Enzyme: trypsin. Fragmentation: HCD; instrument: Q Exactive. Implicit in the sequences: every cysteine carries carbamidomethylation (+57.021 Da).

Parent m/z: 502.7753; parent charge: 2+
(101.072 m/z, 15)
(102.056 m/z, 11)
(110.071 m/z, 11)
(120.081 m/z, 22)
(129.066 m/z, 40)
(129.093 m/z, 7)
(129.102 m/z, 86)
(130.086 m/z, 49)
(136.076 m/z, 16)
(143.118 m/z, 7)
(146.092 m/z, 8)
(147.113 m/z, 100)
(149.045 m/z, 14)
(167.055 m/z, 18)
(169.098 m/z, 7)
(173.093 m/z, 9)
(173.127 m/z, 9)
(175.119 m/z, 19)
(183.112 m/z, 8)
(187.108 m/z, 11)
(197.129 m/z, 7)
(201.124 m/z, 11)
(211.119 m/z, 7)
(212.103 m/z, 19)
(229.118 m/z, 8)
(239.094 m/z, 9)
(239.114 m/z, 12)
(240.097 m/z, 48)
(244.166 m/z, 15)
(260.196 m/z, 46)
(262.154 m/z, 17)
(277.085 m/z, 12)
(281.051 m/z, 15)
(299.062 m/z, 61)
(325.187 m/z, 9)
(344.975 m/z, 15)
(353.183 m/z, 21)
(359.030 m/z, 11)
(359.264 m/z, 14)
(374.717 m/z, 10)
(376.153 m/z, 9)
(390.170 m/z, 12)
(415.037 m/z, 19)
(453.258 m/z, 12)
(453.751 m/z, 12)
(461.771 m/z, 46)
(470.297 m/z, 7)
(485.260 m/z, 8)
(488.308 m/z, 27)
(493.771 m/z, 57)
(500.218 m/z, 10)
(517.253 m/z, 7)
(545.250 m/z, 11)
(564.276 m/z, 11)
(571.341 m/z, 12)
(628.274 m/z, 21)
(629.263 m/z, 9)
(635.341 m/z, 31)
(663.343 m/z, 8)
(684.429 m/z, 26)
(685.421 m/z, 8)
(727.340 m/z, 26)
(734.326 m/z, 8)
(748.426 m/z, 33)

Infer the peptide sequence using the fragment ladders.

Precursor m/z = 502.7753, charge = 2+, neutral mass = 1003.536 Da.

Reading from the C-terminal end, the y series starts at water plus a proton (19.018):
y1 147.113: +128.095 = K
y2 260.196: +113.083 = L/I
y3 359.264: +99.068 = V
y4 488.308: +129.044 = E
y5 635.341: +147.033 = M(+15.99)
y6 748.426: +113.085 = L/I
Interval from the last y ion to the full peptide (MH+): 256.12 = perhaps Q + Q

Sequence with mass gaps: [gap 256.12]LM[+15.9949]EVLK. Leu and Ile weigh the same, so both are written L.

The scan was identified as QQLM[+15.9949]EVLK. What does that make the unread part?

256.12: QQ, 256.117 by calculation
The peptide's calculated mass is 1003.537 Da.

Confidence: 0.99
Assigned peaks: 101.072 -> a(1), 102.056 -> imm. E, 129.102 -> y(1)-18, 130.086 -> y(1)-17, 147.113 -> y(1), 201.124 -> int EV-28, 229.118 -> int EV, 239.114 -> b(2)-18, 240.097 -> b(2)-17, 260.196 -> y(2), 277.085 -> int M[+15.9949]E, 353.183 -> b(3)-17, 359.264 -> y(3), 374.717 -> y(6)(2+), 376.153 -> int M[+15.9949]EV, 390.170 -> int LM[+15.9949]E, 470.297 -> y(4)-18, 488.308 -> y(4), 493.771 -> precursor-18(2+), 500.218 -> b(4)-17, 571.341 -> y(5)-64, 628.274 -> b(5)-18, 629.263 -> b(5)-17, 635.341 -> y(5), 684.429 -> y(6)-64, 727.340 -> b(6)-18, 748.426 -> y(6)